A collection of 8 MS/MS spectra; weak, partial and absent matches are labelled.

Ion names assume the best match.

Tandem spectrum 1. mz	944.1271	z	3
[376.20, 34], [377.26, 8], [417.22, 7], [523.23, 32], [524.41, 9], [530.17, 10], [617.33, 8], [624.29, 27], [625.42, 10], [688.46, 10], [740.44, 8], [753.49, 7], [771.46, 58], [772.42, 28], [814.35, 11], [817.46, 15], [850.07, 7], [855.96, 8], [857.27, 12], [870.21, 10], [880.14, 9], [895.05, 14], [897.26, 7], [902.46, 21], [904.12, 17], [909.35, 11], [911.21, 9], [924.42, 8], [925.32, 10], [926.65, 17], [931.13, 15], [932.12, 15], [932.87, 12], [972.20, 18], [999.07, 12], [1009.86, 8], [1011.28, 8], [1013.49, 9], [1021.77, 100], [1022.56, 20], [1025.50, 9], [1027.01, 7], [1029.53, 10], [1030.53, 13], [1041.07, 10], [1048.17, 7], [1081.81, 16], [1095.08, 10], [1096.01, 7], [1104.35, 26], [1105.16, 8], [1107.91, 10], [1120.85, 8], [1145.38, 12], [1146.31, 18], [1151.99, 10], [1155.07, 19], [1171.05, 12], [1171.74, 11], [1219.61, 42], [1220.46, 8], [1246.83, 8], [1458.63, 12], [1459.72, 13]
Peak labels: 376.20 -> y1; 377.26 -> y1 13C; 523.23 -> y2; 524.41 -> y2 13C; 624.29 -> y3; 625.42 -> y3 13C; 753.49 -> y4-H2O; 771.46 -> y4; 772.42 -> y4 13C; 1021.77 -> y15++; 1030.53 -> b18++; 1041.07 -> y16-H2O++; 1095.08 -> b19-H2O++; 1458.63 -> b12
Best match: LIDNFEGEYDYVTNEGTVFTFK[TMT6plex], 90%
Modified residues: a TMT 6/10/11-plex tag on K22

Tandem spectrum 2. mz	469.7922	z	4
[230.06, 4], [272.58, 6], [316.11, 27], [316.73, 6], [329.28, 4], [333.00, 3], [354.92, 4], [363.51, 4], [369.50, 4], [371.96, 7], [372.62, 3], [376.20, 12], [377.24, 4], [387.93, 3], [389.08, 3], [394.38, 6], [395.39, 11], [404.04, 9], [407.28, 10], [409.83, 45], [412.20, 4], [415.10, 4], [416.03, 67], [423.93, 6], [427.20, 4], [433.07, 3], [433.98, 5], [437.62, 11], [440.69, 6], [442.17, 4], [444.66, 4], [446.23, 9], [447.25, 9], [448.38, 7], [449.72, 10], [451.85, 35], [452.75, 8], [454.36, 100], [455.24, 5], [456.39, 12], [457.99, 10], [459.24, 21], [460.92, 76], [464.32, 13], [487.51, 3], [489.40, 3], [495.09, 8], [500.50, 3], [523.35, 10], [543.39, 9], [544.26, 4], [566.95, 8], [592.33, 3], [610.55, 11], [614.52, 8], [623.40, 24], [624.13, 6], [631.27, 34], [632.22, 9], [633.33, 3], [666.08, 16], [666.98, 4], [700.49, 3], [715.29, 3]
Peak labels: 316.11 -> y4++; 376.20 -> y1; 377.24 -> y1 13C; 407.28 -> b6-H2O++ or y8+++; 416.03 -> b8+++ or b6++; 447.25 -> y2; 459.24 -> b2; 523.35 -> y6++; 566.95 -> y7++; 610.55 -> y8++; 623.40 -> b8++; 631.27 -> y4; 632.22 -> y4 13C
Best match: K[TMT6plex]TPTSSGK[TMT6plex]PSAK[TMT6plex], 50%; or [TMT6plex]-KTPTSSGK[TMT6plex]PSAK[TMT6plex], 45%

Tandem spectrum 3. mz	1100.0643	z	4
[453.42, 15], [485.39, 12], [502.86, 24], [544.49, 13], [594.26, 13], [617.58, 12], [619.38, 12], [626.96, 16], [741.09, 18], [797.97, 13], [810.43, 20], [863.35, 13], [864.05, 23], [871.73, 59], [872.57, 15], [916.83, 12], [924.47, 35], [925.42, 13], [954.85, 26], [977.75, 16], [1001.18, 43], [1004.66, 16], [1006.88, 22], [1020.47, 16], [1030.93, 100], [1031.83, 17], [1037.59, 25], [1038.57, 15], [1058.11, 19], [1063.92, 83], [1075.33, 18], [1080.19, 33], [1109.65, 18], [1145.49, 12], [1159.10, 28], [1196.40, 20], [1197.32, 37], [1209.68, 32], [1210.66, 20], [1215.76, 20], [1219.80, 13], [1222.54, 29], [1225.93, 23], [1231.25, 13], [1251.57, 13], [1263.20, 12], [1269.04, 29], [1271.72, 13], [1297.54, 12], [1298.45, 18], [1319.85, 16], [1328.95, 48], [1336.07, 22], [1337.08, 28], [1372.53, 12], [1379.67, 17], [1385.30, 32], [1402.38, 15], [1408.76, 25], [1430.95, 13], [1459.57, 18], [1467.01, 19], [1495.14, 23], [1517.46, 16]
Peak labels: 453.42 -> b7++; 485.39 -> b3; 502.86 -> b8++; 594.26 -> y5; 626.96 -> b10++; 741.09 -> b12++; 797.97 -> b13++; 810.43 -> y7; 871.73 -> b14++; 916.83 -> b23+++; 924.47 -> y8; 925.42 -> y8 13C; 1004.66 -> b8; 1020.47 -> y9-NH3; 1030.93 -> b27+++; 1037.59 -> y9; 1038.57 -> y9 13C; 1063.92 -> b28+++; 1209.68 -> y11; 1210.66 -> y11 13C; 1225.93 -> b33+++; 1269.04 -> b34+++; 1328.95 -> y25++; 1379.67 -> y13; 1402.38 -> y26++; 1408.76 -> b38+++; 1430.95 -> b24++; 1459.57 -> y27++
Best match: [TMT6plex]-AALPSHVVTM[Oxidation]LDNFPTNLHPMSQLSAAVTALNSESNFAR, 95%
Modified residues: a TMT 6/10/11-plex tag on the N-terminus and oxidation on M10

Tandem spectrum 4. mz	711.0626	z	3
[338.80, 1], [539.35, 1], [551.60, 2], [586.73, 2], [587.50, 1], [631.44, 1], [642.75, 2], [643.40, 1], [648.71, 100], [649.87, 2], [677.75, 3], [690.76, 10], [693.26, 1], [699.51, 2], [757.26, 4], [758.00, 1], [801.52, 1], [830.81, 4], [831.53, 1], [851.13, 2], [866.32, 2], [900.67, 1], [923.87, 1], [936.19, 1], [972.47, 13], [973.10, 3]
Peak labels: 648.71 -> y15+++; 677.75 -> y16+++; 757.26 -> y11++; 830.81 -> y12++; 972.47 -> y15++
Best match: TSPDAFVQLALQLAHYK[TMT6plex], 90%
Modified residues: a TMT 6/10/11-plex tag on K17

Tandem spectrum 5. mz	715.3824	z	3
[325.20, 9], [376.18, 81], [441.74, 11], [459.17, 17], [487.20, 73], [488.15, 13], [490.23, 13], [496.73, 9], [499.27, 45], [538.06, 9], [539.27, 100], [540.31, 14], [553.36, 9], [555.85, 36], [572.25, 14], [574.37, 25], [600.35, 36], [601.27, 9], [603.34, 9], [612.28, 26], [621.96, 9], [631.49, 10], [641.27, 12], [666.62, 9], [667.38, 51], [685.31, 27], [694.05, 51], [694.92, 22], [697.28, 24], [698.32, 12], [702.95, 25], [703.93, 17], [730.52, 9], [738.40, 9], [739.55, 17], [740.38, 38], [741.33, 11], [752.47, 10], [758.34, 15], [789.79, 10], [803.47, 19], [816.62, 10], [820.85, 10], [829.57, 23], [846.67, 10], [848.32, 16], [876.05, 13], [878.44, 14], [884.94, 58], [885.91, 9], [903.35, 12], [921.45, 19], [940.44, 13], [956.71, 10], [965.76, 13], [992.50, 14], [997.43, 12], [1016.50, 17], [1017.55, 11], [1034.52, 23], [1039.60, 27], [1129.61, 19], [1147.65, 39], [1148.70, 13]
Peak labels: 376.18 -> y1; 441.74 -> y6++; 499.27 -> y7++; 539.27 -> y2; 540.31 -> y2 13C; 555.85 -> y8++; 574.37 -> b10++; 612.28 -> y9++; 641.27 -> b6-H2O; 667.38 -> y3; 694.05 -> y10++; 738.40 -> y4; 739.55 -> b14++; 740.38 -> b7-H2O; 741.33 -> b7-H2O 13C; 758.34 -> b7; 803.47 -> b15++; 876.05 -> b16-H2O++; 884.94 -> b16++; 921.45 -> b8; 965.76 -> y15++; 997.43 -> y7; 1016.50 -> b9-H2O; 1017.55 -> b9-H2O 13C; 1034.52 -> b9; 1129.61 -> b10-H2O; 1147.65 -> b10; 1148.70 -> b10 13C
Best match: TLSLDEVYLIDSGAQYK[TMT6plex], 99%
Modified residues: a TMT 6/10/11-plex tag on K17

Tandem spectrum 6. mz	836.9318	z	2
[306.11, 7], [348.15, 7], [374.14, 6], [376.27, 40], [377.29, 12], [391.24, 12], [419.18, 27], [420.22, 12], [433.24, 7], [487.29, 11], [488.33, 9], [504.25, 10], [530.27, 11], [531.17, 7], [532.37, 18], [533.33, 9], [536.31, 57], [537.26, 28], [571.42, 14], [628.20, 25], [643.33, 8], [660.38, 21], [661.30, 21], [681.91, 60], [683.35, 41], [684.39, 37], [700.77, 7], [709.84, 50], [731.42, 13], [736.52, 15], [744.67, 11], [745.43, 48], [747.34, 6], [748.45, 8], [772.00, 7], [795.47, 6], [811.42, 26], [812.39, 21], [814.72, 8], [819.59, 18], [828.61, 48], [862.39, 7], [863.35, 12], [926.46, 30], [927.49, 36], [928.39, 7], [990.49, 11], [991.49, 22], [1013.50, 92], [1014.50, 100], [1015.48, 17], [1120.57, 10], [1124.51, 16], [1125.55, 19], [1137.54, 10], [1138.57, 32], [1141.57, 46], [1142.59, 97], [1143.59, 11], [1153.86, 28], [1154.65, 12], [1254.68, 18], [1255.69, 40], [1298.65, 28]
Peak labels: 376.27 -> y1; 377.29 -> y1 13C; 391.24 -> a4; 419.18 -> b4; 504.25 -> a5; 532.37 -> b5; 536.31 -> y2; 571.42 -> y7++; 643.33 -> b6-NH3; 660.38 -> b6; 683.35 -> y3; 709.84 -> y9++; 747.34 -> b7; 811.42 -> y4; 862.39 -> b8; 926.46 -> y5; 990.49 -> b9; 1013.50 -> y6; 1120.57 -> b10-NH3; 1124.51 -> y7-NH3; 1137.54 -> b10; 1141.57 -> y7; 1254.68 -> y8
Best match: IAAYLQSDQFC[Carbamidomethyl]K[TMT6plex], 99%
Modified residues: carbamidomethylation on C11 and a TMT 6/10/11-plex tag on K12

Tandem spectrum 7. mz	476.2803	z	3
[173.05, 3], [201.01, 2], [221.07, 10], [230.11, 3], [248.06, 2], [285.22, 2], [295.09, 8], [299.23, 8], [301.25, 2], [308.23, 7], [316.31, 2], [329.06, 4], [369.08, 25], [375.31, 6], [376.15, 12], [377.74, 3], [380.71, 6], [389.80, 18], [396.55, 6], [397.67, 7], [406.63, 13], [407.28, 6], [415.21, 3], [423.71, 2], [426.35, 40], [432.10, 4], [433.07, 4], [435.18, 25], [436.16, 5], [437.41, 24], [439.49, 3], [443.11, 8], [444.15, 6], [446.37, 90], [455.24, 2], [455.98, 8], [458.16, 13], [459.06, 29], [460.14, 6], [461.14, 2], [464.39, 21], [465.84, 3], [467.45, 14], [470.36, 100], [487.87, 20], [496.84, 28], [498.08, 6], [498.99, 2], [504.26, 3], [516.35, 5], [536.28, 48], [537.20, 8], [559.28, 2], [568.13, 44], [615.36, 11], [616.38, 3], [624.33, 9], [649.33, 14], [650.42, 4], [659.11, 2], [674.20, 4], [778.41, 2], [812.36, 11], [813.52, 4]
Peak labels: 389.80 -> b5++; 406.63 -> y6++; 415.21 -> b2; 435.18 -> y3; 436.16 -> y3 13C; 437.41 -> b6-H2O++; 446.37 -> b6++; 470.36 -> parent-H2O+++; 487.87 -> b7-H2O++; 496.84 -> b7++; 516.35 -> b3; 536.28 -> y4; 537.20 -> y4 13C; 615.36 -> b4; 616.38 -> b4 13C; 649.33 -> y5; 650.42 -> y5 13C; 778.41 -> b5; 812.36 -> y6; 813.52 -> y6 13C
Best match: K[TMT6plex]GTVYLTPYR, 85%
Modified residues: a TMT 6/10/11-plex tag on K1

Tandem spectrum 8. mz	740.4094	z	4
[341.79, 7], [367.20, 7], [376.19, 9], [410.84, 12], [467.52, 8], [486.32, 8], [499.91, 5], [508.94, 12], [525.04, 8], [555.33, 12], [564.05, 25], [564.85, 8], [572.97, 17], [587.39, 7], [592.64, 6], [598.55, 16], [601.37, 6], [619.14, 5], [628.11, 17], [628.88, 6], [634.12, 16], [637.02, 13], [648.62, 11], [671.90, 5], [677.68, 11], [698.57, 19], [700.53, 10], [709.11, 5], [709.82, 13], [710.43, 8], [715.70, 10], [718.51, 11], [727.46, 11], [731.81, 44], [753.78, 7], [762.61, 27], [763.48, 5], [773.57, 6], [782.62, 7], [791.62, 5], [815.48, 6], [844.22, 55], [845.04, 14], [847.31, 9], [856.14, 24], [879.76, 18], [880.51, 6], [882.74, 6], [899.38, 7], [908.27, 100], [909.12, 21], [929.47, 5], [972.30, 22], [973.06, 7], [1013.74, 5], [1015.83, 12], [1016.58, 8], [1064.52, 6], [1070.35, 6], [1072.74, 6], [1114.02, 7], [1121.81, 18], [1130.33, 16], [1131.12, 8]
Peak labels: 376.19 -> y1; 410.84 -> y3++; 467.52 -> y4++; 486.32 -> b2; 508.94 -> b7++; 525.04 -> y5++; 572.97 -> b8++; 587.39 -> b3; 598.55 -> y6++; 601.37 -> b9++; 634.12 -> y7++; 637.02 -> b10++; 648.62 -> y13+++; 677.68 -> y14+++; 698.57 -> y8++; 700.53 -> b4; 715.70 -> y15+++ or y2-H2O; 718.51 -> b11++; 762.61 -> y9++; 782.62 -> b12++; 815.48 -> b5; 844.22 -> y10++; 847.31 -> b13++; 879.76 -> y11++; 908.27 -> y12++; 929.47 -> b6; 972.30 -> y13++; 1013.74 -> b16++; 1015.83 -> y14++; 1016.58 -> b7; 1072.74 -> y15++; 1130.33 -> y16++
Best match: K[TMT6plex]QTIDNSQGAYQEAFDISK[TMT6plex]K[TMT6plex], 99%
Modified residues: a TMT 6/10/11-plex tag on K1, a TMT 6/10/11-plex tag on K19 and a TMT 6/10/11-plex tag on K20

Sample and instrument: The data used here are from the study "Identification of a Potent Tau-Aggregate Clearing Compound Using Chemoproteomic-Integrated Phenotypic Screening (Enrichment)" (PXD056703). Organism of origin: Homo sapiens. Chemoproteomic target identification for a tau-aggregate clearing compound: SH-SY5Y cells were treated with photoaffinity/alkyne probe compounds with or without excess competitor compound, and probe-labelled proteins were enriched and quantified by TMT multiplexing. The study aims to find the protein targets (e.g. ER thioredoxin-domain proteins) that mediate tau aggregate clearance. Live SH-SY5Y cells treated with probe (5 µM) ± competitor (25 µM) 30 min; lysis, CuAAC click to biotin-azide, MeOH/CHCl3 precipitation, reduction/alkylation, streptavidin enrichment, on-bead trypsin digestion, TMT labelling, fractionation; Orbitrap Fusion Lumos. Experimental condition: strain: SH-SY5Y; material: cell lysate; extract: streptavidin enrichment of probe-labelled proteins. Protease: trypsin. Instrument and fragmentation method: Orbitrap Fusion Lumos, CID. Fragment masses are of low resolution, good to about 0.5 m/z.